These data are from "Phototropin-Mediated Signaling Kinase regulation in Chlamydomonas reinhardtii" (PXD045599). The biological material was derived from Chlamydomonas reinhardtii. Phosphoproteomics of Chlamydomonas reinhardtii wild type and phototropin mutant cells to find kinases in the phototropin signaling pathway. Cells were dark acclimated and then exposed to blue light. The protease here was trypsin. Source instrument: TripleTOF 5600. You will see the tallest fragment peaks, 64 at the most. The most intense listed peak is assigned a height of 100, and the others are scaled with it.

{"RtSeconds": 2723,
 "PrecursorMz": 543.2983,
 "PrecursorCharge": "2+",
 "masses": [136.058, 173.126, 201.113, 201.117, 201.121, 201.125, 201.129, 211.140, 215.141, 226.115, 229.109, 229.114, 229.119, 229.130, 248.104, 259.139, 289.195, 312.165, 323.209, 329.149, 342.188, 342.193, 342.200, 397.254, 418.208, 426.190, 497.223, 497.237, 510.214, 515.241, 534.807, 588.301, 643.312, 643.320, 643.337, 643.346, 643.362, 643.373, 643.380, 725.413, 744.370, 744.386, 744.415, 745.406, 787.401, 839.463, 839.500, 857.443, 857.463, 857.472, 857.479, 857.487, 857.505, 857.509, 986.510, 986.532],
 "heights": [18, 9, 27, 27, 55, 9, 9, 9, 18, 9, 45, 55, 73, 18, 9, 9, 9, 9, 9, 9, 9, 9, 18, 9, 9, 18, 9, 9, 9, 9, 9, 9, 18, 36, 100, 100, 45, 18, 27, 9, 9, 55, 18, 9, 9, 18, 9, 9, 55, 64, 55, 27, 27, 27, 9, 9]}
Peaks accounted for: a2 (201.125), b2 (229.119), b3 (342.200), y6 (643.337), y7 (744.386), y8-H2O (839.463), y8 (857.472), y9 (986.510)
Candidate: VELTPQEAAK [high]
Mods: none | Formula: C47H80N12O17 | Theoretical neutral mass: 1084.5764 Da | Error: +5.2 ppm | Cleavages seen: 4 of 9 | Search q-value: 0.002 | Taxon: Chlamydomonas reinhardtii | Observed mass: 1084.582 Da | Stretches of unproven order: P5-K10